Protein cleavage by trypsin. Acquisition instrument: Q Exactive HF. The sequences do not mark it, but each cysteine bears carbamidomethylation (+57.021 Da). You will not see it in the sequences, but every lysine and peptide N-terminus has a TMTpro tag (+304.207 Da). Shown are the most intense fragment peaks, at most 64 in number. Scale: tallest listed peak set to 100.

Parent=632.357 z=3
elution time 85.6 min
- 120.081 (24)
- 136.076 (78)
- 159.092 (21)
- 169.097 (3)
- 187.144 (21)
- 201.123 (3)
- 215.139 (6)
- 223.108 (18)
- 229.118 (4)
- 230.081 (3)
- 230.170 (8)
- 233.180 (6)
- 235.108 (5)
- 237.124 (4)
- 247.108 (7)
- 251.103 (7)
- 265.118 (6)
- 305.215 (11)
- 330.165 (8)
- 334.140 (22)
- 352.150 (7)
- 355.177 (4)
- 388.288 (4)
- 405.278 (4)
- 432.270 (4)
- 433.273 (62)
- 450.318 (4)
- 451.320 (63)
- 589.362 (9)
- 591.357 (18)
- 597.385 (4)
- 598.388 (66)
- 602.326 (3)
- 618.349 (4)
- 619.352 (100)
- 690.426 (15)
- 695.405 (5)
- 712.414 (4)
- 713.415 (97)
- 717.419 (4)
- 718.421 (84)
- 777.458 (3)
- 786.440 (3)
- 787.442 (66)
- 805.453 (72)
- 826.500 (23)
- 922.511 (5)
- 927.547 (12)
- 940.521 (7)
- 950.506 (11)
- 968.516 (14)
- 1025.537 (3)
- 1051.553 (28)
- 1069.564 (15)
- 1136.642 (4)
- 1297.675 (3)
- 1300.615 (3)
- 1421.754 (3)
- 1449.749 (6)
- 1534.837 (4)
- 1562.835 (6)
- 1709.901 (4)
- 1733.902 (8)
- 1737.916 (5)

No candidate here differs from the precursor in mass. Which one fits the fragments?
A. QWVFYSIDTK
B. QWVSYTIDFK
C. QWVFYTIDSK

B, that is, QWVSYTIDFK.

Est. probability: 0.99
Peak identities: F immonium = 120.081; Y immonium = 136.076; W immonium = 159.092; int TI-CO = 187.144; int ID-CO = 201.123; int TI = 215.139; int SY-CO = 223.108; int ID = 229.118; int YT-CO = 237.124; int YT-H2O = 247.108; int SY = 251.103; int YT = 265.118; whole tag = 305.215; int TID = 330.165; int SYT-H2O = 334.140; int SYT = 352.150; a1 = 405.278; b1 = 433.273; y1 = 451.320; a2 = 591.357; y2 = 598.388; b2-NH3 = 602.326; b2 = 619.352; a3 = 690.426; y3-H2O = 695.405; y3 = 713.415; b3 = 718.421; a4 = 777.458; b4-H2O = 787.442; b4 = 805.453; y4 = 826.500; y5 = 927.547; a5 = 940.521; b5-H2O = 950.506; b5 = 968.516; b6-H2O = 1051.553; b6 = 1069.564; b8 = 1297.675